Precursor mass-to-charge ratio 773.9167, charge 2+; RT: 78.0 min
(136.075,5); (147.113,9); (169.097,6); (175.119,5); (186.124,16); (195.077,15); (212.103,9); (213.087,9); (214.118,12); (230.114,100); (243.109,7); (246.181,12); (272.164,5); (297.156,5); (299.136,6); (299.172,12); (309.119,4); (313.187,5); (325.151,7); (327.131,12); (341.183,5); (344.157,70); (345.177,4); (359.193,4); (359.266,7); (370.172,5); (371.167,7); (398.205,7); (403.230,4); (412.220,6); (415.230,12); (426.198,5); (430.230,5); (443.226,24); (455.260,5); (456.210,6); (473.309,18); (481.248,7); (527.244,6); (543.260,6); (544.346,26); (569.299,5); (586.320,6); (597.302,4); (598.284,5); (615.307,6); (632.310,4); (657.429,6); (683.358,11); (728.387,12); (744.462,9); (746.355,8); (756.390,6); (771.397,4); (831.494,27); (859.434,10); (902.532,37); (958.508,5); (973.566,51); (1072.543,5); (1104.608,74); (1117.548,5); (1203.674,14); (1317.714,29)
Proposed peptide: TQNVMAASSIANIVK (99%)
Molecular formula: C65H115N19O22S
Theoretical neutral mass: 1545.8185 Da
Mass error: +0.2 ppm
Intensity explained: 72%
Bond coverage: 13 of 14
Fragment assignments: 147.113 is y1, 246.181 is y2, 359.266 is y3, 473.309 is y4, 544.346 is y5, 657.429 is y6, 744.462 is y7, 831.494 is y8, 902.532 is y9, 973.566 is y10, 1104.608 is y11, 1203.674 is y12, 1317.714 is y13, 230.114 is b2, 344.157 is b3, 443.226 is b4, 212.103 is b2-H2O, 213.087 is b2-NH3, 327.131 is b3-NH3, 426.198 is b4-NH3, 415.230 is a4, 186.124 is internal NV-CO, 214.118 is internal NV, 243.109 is internal QN, 299.172 is internal IAN, 359.193 is internal ASSI

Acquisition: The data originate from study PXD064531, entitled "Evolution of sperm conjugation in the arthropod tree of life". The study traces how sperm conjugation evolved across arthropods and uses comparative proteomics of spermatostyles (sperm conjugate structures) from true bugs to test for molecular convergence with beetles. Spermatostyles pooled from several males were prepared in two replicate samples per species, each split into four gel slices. Sample details: organism: Cuerna striata; material: spermatostyles (pooled from several males); extract: SDS-PAGE gel slice, in-gel tryptic digest; fraction: gel slice 2. For digestion, trypsin was used. Instrument | Orbitrap Fusion Lumos.